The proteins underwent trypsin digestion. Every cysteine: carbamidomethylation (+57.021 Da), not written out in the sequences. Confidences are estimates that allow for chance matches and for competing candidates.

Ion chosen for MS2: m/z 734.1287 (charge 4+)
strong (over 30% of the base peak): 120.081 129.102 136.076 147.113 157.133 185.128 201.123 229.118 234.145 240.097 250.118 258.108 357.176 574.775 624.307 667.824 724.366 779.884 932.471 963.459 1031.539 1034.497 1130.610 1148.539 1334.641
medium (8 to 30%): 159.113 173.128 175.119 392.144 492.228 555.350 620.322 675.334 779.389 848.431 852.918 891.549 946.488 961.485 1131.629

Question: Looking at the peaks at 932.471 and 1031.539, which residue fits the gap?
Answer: It works out to 99.068, which fits valine (V) (residue mass 99.068).

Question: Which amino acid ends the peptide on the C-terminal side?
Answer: That is lysine (K).

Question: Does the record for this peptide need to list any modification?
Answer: No modifications to list.

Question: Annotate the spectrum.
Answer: 120.081 Imm-F | 129.102 y1-H2O | 147.113 y1 | 157.133 a2 | 173.128 internal-LS-CO | 185.128 b2 | 201.123 internal-LS | 229.118 internal-EV | 234.145 y2 | 240.097 internal-EQ-H2O | 258.108 internal-EQ | 357.176 internal-VEQ | 392.144 internal-FDE | 492.228 y4 | 574.775 y10(2+) | 620.322 y5 | 624.307 y11(2+) | 667.824 y12(2+) | 675.334 b6 | 724.366 y13(2+) | 779.389 y14-H2O(2+) | 779.884 y14-NH3(2+) | 848.431 y7 | 852.918 y15(2+) | 932.471 b8 | 963.459 y8 | 1031.539 b9 | 1034.497 y9 | 1130.610 b10 | 1148.539 y10 | 1334.641 y12

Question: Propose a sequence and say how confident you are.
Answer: ALFDEVKEVVVEQLSVNADEVKEESK
Probability correct: 99%

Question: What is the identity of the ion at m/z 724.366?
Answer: m/z 724.366 is y13(2+): the last 13 residues (LSVNADEVKEESK), charge 2+.

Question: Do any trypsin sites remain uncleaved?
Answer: n = 2; after K7 and K22.